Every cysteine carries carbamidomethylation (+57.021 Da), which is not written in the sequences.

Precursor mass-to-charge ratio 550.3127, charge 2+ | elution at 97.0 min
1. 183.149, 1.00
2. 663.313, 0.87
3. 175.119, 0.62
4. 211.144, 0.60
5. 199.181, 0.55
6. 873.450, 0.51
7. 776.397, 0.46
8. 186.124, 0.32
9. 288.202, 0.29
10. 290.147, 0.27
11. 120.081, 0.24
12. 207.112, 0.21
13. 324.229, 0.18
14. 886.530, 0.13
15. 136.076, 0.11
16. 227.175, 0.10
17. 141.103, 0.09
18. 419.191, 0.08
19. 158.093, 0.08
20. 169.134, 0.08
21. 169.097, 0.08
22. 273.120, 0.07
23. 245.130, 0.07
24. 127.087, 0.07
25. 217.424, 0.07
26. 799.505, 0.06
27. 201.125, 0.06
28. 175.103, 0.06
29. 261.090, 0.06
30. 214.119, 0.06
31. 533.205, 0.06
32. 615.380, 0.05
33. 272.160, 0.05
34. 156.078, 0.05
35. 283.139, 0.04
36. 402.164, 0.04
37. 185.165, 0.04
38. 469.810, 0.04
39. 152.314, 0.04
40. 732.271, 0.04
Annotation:
mz,ion
175.119,y1
290.147,y2
419.191,y3
663.313,y5
776.397,y6
873.450,y7
227.175,b2
324.229,b3
158.093,y1-17
273.120,y2-17
402.164,y3-17
533.205,y4-17
199.181,a2
183.149,int(IP-28)
211.144,int(IP)
245.130,int(IM)
261.090,int(ME)
Possible sequences: {"LIPLIMEDR": "99%"}
Mods: none
Molecular formula: C49H86N12O14S
Theoretical neutral mass: 1098.6107 Da
Share of listed intensity explained: 71%
Cleavages seen: 6 of 8
From protein: Conjugal transfer protein (pilX4, B1VJ47)
Observed mass: 1098.611 Da
Order taken from the database: I5-M6

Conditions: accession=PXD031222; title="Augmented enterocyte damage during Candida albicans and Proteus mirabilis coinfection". The study covers Candida albicans and Proteus mirabilis HI4320. Sample conditions: strain: HI4320; medium: KBM cell culture medium; treatment: none (unconditioned medium); time: 5 h. Proteolysis was carried out with trypsin. Which instrument? Q Exactive HF.